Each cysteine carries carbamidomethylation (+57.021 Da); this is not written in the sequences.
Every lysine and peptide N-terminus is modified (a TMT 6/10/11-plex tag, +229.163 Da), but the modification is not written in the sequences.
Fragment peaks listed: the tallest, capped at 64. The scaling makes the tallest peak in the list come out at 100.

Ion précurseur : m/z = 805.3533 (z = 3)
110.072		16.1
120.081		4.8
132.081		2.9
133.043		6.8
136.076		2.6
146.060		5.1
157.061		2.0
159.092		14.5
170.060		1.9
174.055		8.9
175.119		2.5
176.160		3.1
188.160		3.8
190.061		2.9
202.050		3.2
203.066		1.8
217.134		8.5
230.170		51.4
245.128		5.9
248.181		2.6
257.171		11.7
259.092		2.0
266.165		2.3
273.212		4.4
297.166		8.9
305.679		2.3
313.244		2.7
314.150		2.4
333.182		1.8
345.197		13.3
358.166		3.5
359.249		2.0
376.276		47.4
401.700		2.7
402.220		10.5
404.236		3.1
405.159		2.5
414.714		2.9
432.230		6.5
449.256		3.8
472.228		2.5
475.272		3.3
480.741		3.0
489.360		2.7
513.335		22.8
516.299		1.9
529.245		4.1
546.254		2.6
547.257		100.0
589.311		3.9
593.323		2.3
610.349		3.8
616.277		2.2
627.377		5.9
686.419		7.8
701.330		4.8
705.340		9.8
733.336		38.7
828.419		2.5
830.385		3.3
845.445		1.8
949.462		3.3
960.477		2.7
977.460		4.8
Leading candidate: DSDWPFCSDDDW[+31.9898]NHK
Conf.: 90%
PTMs: dioxidation on W12
Calculated mass: 2413.0323 Da
Error: +2.4 ppm
Matched intensity: 78%
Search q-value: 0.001
Protein match: Fibrinogen alpha chain (Fga, E9PV24)
Protein's organism: Mus musculus
Order not fixed by the main ion series: C7-D10
Peaks accounted for: imm. H = 110.07, imm. F = 120.08, imm. C(cam) = 133.04, imm. W = 159.09, internal SD = 203.07, internal PF-CO = 217.13, tag ion = 230.17, internal PF = 245.13, y2²⁺ = 257.17, y3-NH3²⁺ = 305.68, b1 = 345.20, y1-NH3 = 359.25, y1 = 376.28, a2 = 404.24, internal PFC = 405.16, y4-NH3²⁺ = 414.71, b2 = 432.23, y5-NH3²⁺ = 472.23, y5²⁺ = 480.74, y2 = 513.34, b3-H2O = 529.25, b3 = 547.26, y3-NH3 = 610.35, y3 = 627.38, a4 = 705.34, b4 = 733.34, y4-NH3 = 828.42, b5 = 830.39, y4 = 845.45, a6 = 949.46, y5 = 960.48, b6 = 977.46

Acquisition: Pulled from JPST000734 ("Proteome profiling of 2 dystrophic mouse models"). The sample comes from Mus musculus. Sample conditions: strain: C57BL/6 background; material: tibialis anterior muscle; health: mixed: healthy and Duchenne muscular dystrophy models; multiplexed genotypes: wild type, mdx, mdx52 (3 mice each); fraction: IEF fraction 10. Peptides were generated by digestion with trypsin. MS2 spectra: HCD, acquired on Q Exactive.